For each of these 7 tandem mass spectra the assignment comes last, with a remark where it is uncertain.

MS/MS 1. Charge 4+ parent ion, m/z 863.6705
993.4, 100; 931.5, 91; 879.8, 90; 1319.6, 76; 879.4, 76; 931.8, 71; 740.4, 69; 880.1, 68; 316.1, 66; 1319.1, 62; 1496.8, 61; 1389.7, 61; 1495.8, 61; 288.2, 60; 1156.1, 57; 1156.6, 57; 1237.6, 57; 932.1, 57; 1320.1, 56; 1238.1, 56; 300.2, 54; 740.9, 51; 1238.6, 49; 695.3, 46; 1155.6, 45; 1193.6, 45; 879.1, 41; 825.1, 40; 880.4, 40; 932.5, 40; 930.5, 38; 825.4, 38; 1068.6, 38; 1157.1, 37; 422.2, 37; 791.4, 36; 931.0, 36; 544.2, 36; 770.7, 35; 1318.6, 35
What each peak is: no assignments
Leading candidate: no reliable match
Neutral mass: 3450.653 Da

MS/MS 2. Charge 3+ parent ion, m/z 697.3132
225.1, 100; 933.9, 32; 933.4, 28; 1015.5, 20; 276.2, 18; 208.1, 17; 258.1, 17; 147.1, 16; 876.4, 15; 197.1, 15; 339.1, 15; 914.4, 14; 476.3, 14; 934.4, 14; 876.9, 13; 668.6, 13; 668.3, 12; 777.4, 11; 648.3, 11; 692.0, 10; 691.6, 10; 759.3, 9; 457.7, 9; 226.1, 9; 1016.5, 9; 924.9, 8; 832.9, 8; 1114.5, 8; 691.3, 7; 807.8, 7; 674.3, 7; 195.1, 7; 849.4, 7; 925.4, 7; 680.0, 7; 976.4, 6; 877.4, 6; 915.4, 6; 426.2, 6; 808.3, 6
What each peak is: no assignments
Leading candidate: no reliable match
Neutral mass: 2088.918 Da

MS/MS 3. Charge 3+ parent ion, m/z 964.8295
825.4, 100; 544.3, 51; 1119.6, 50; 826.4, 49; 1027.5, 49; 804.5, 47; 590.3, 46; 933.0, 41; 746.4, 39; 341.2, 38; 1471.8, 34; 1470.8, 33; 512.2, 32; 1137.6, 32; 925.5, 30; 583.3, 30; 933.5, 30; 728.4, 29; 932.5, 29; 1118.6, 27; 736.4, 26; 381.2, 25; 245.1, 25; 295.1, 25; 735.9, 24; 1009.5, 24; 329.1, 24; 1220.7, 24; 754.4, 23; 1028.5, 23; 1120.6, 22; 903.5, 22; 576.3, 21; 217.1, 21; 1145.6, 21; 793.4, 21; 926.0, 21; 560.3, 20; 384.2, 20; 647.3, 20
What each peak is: no assignments
Leading candidate: no confident match
Neutral mass: 2891.467 Da

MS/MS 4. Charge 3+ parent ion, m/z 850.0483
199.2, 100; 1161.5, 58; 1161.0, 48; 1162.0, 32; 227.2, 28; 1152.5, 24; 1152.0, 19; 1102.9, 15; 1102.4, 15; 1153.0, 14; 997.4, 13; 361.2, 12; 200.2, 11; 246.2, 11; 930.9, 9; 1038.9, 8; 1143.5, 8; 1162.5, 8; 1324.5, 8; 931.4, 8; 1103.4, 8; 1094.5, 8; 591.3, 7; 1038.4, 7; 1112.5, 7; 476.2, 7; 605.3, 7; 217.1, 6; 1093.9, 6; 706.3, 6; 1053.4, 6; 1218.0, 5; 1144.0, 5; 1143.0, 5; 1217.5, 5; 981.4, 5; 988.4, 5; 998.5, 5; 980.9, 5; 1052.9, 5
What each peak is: no assignments
Leading candidate: no confident match
Neutral mass: 2547.123 Da

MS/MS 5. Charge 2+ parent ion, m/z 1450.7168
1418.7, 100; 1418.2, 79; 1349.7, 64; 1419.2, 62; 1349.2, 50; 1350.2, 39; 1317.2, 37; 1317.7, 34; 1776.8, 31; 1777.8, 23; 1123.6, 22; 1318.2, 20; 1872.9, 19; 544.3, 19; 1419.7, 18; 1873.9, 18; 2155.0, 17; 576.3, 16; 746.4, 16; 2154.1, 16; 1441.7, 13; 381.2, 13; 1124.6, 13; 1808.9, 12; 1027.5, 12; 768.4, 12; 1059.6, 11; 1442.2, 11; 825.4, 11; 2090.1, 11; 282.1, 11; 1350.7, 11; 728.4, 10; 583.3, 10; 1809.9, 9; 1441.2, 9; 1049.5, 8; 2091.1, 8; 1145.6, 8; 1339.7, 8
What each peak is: no assignments
Leading candidate: unidentified
Neutral mass: 2899.419 Da

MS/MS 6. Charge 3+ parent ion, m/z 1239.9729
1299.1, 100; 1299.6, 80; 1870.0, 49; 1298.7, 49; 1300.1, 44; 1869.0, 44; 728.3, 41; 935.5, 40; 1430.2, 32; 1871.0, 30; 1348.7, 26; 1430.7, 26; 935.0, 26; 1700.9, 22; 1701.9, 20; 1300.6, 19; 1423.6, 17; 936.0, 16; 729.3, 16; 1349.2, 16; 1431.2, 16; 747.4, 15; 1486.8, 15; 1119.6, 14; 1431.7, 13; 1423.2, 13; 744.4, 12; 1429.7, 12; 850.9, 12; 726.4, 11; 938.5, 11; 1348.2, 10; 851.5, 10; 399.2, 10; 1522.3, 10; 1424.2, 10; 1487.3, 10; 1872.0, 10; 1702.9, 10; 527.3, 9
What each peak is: no assignments
Leading candidate: no reliable match
Neutral mass: 3716.897 Da

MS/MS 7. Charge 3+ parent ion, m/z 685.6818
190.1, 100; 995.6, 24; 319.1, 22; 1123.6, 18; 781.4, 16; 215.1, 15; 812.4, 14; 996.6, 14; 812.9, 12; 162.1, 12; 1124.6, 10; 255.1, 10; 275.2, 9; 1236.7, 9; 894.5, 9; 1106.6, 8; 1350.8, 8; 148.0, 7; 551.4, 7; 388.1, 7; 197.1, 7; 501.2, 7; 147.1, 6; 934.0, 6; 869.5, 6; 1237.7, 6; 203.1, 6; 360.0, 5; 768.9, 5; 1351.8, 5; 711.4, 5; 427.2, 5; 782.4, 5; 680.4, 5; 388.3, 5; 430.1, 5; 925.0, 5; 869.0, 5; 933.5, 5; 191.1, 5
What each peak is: no assignments
Leading candidate: no peptide assigned
Neutral mass: 2054.024 Da

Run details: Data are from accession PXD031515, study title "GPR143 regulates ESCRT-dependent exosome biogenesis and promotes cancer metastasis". Derived from Homo sapiens. The mass spectrometer was Q Exactive. The fragment scans are low resolution (about ±0.5 m/z).